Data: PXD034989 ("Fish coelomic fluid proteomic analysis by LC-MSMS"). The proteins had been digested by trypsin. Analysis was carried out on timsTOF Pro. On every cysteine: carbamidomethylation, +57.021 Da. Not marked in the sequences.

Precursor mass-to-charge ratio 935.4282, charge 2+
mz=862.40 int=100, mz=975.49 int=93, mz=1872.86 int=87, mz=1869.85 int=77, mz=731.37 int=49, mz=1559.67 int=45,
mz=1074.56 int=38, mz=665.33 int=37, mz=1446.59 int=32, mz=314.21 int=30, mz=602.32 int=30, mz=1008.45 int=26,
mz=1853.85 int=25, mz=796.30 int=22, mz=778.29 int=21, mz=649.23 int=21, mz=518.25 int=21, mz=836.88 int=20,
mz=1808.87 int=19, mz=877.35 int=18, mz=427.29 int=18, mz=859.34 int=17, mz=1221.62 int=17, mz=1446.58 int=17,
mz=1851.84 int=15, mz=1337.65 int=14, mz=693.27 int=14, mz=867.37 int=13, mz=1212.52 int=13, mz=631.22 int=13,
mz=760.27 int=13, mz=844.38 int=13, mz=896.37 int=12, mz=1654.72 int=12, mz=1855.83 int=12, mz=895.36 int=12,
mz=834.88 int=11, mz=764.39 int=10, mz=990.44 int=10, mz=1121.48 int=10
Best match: TTSEDDFVLMENNINK (prob. 0.90)
PTMs: none
Chemical formula: C78H124N20O31S
Monoisotopic mass: 1868.8462 Da
Precursor mass error: -2.3 ppm
Matched intensity: 55%
Peaks accounted for: 602.32: y(5)+, 731.37: y(6)+, 862.40: y(7)+, 975.49: y(8)+, 1074.56: y(9)+, 1221.62: y(10)+, 649.23: b(6)+, 796.30: b(7)+, 895.36: b(8)+, 1008.45: b(9)+, 844.38: y(7)-H2O+, 631.22: b(6)-H2O+, 778.29: b(7)-H2O+, 877.35: b(8)-H2O+, 990.44: b(9)-H2O+, 1121.48: b(10)-H2O+, 867.37: a(8)+, 1869.85: prec+, 896.37: b(8)+ isotope